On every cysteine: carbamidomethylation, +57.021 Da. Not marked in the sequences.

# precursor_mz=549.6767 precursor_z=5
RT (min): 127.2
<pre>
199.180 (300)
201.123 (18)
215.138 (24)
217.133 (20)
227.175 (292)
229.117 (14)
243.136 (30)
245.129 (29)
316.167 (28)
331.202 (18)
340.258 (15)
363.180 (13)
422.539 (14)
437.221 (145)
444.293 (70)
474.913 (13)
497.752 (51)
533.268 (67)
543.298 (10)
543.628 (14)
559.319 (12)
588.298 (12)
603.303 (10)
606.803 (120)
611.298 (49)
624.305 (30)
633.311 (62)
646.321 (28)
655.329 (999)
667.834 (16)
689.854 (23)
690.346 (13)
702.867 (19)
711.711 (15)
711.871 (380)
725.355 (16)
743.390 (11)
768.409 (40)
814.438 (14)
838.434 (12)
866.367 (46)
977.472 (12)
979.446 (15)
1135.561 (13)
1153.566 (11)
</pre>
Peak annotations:
243.136 b2
215.138 a2
331.202 y3
725.355 y7
543.628 y15+++ iso1
814.438 y15++
363.180 y7++
588.298 y6
838.434 y8
743.390 y13++
543.298 y15+++
Top candidate: IEVETDDDSIAAHFLHLLHGEAPSK
Reliability: highly likely, 90%
Could also be: none
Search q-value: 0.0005 | Species: Cupriavidus metallidurans | Order not shown by the fragments: I1-E2, V3-I10, H13-L17, G20-A22, P23-K25

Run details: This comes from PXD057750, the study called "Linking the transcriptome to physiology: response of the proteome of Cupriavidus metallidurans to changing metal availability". Taxonomy: Cupriavidus metallidurans CH34. Experimental condition: medium: Tris-buffered mineral salt medium with sodium gluconate. Digestion protease: trypsin. Instrument used: Orbitrap Exploris 480. Fragmentation used: HCD.